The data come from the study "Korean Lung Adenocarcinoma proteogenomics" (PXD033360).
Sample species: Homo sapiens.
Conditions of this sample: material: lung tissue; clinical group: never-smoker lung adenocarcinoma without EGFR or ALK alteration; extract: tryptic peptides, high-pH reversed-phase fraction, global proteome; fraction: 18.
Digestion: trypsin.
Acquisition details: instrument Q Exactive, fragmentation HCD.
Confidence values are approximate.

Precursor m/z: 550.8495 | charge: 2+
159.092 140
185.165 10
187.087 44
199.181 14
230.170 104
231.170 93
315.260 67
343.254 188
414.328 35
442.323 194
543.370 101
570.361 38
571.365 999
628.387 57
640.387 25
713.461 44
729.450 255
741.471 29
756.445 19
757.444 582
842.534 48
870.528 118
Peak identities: y2 at 231.17, b1 at 343.25, b2 at 442.32, b3 at 571.37, b4 at 757.44, b5 at 870.53, a1 at 315.26, a2 at 414.33, a3 at 543.37, a4 at 729.45, a5 at 842.53, immonium W at 159.09, tag ion at 230.17
Peptide: (tmt)-LVEWIIV - 0.95
Molecular formula: C52[13C]4H90N9[15N]O12
Calculated mass: 1099.6844 Da
Precursor error: +0.0 ppm
Intensity explained: 91%
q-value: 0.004
Organism: Homo sapiens
Termini: one end was not made by the enzyme
Order taken from the database: I6-V7